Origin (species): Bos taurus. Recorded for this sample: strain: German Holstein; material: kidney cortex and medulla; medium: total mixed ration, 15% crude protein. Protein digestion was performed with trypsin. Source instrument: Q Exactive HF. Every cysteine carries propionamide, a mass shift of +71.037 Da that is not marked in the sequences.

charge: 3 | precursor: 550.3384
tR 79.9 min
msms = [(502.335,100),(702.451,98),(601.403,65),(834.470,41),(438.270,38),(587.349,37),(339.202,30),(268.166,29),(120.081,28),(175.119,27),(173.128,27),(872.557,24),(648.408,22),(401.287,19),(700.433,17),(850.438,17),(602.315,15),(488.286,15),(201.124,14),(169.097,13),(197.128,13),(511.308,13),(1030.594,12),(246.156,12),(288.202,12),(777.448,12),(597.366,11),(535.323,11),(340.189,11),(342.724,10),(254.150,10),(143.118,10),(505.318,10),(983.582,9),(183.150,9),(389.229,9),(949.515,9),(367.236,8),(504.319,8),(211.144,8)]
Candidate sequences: {"VPAVAPLEGLTVTLLR": "95%"}
Modifications: none; Calculated monoisotopic mass: 1647.9923 Da; Mass error: +0.6 ppm; Bonds covered: 14 of 15; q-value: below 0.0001; Protein: Intercellular adhesion molecule N-terminal domain-containing protein (LOC132342121, A0A3Q1LWY8); Residues: 210-225; Stretches of unproven order: V1-P2
Annotated peaks:
- PA internal, 169.10
- TV-CO internal, 173.13
- y1, 175.12
- PL-CO internal, 183.15
- b2, 197.13
- TV internal, 201.12
- PL internal, 211.14
- b3, 268.17
- y2, 288.20
- PAVA internal, 339.20
- PLE internal, 340.19
- y6-H2O²⁺, 342.72
- b4, 367.24
- y3, 401.29
- b5, 438.27
- y4, 502.34
- b6, 535.32
- y11-H2O²⁺, 597.37
- y5, 601.40
- b7, 648.41
- y6, 702.45
- b8, 777.45
- b9, 834.47
- y8, 872.56
- y9-H2O, 983.58
- b11-H2O, 1030.59